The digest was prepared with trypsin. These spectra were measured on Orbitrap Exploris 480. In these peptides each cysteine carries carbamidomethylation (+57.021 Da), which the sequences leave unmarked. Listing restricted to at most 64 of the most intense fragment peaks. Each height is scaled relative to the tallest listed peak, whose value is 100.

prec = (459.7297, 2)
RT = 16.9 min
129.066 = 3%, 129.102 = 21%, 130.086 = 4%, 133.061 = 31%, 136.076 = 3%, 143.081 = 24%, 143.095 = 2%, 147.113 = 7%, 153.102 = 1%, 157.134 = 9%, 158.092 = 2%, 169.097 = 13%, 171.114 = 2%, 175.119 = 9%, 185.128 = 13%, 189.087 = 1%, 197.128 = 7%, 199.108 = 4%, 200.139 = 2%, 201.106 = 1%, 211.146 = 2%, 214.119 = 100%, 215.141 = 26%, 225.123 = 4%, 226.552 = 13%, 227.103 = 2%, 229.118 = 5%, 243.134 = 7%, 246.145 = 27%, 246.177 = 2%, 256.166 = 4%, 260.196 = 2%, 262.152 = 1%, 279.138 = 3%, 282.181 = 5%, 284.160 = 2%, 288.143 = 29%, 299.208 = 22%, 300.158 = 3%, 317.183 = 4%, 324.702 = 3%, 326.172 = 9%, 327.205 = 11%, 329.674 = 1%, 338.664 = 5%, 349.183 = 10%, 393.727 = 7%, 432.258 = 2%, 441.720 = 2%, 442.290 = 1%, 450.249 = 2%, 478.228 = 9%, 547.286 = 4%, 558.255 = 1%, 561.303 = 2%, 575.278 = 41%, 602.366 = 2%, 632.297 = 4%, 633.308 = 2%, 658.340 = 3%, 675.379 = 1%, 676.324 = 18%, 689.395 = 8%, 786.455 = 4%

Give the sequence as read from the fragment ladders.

Precursor neutral mass is 917.445 Da (m/z 459.7297, charge state 2+).

y ions: C-terminus first, starting mass water plus a proton (19.018):
y1 175.119: +156.101 = R
y2 262.152: +87.033 = S
y3 349.183: +87.031 = S
y4 478.228: +129.045 = E
y5 575.278: +97.050 = P
y6 676.324: +101.046 = T
Spacing between the final y ion and MH+: 242.13 = a gap that could be E + L/I, or K + N

Partial sequence: {242.13}TPESSR.

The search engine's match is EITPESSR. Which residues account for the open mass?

EI weighs 242.127, for the gap of 242.13.
Peptide mass: 917.445 Da (calculated).

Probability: 99%
Ions assigned:
y1-NH3 158.092
y1 175.119
a2 215.141
b2-H2O 225.123
b2 243.134
y2 262.152
y5-H2O++ 279.138
y5++ 288.143
b3-H2O 326.172
y6++ 338.664
y3 349.183
y4 478.228
y5-NH3 558.255
y5 575.278
y6 676.324